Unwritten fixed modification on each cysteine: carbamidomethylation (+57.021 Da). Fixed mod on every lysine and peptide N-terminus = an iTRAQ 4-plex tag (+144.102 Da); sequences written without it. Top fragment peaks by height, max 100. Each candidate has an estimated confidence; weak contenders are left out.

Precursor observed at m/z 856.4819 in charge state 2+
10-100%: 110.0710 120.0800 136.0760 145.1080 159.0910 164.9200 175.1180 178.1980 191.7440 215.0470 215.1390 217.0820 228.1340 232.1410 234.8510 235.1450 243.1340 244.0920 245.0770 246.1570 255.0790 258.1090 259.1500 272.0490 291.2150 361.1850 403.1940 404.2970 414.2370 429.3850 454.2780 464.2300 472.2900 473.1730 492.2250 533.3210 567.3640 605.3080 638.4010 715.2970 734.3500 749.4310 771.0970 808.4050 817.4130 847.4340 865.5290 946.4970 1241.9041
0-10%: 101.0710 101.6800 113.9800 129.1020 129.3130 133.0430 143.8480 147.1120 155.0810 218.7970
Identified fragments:
291.2150 → y1
734.3500 → b5
454.2780 → y2
492.2250 → b3
136.0760 → immonium Y
361.1850 → b2
605.3080 → b4
847.4340 → b6
464.2300 → a3
638.4010 → y4
567.3640 → y3
865.5290 → y6
749.4310 → y5-NH3
243.1340 → int LE
145.1080 → whole tag
232.1410 → b1
946.4970 → b7
215.1390 → int LE-CO
228.1340 → int VQ
101.0710 → immonium Q
Candidate: SEMLEIVQAIYK [very strong, 99%]
Modifications: only the fixed ones; Formula: C72[13C]6H130N16[15N]2O22S; Calculated monoisotopic mass: 1710.9470 Da; Share of listed intensity explained: 60%; Backbone bonds with an ion: 11 of 11; Neutral mass: 1710.949 Da

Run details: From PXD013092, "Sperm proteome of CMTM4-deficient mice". Sample origin: Mus musculus. Recorded for this sample: material: sperm; itraq mix: Cmtm4 knockout and wild type. Proteins were proteolysed with trypsin. The mass spectrometer was Q Exactive.